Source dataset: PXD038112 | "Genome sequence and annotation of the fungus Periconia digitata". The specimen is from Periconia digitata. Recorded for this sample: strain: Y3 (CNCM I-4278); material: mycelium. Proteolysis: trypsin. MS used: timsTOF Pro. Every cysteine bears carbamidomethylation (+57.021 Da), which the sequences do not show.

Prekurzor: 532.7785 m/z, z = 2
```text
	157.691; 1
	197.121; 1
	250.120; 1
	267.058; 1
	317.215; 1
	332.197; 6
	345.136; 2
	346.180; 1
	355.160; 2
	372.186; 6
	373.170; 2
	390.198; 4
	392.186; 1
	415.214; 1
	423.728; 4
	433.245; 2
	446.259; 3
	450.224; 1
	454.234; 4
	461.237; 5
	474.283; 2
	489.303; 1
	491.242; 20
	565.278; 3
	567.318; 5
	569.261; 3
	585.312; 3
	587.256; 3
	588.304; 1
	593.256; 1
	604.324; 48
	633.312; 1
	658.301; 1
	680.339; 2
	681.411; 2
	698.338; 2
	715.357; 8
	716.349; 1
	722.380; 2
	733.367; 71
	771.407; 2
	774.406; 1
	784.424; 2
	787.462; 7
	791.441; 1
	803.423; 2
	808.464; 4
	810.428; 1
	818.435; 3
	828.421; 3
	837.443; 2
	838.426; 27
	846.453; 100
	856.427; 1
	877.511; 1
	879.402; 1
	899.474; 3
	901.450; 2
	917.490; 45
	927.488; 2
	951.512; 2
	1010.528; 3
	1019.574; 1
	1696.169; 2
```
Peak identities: 390.198 y3, 491.242 y4, 604.324 y5, 733.367 y6, 846.453 y7, 423.728 y7²⁺, 917.490 y8, 332.197 b3, 461.237 b4, 803.423 b7, 372.186 y3-H2O, 373.170 y3-NH3, 715.357 y6-H2O, 716.349 y6-NH3, 415.214 y7-NH3²⁺, 899.474 y8-H2O, 433.245 a4, 345.136 internal TQD
Possible sequences:
1. FALELTQDK, probability 99%
Modified residues: none
Chemical formula: C48H77N11O16
Calculated monoisotopic mass: 1063.5550 Da
Precursor error: -11.8 ppm
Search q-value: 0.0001
Protein: Aminopeptidase (PDIGIT_LOCUS14916, A0A9W4USV9)
Position in protein: 750-758
Neutral mass: 1063.542 Da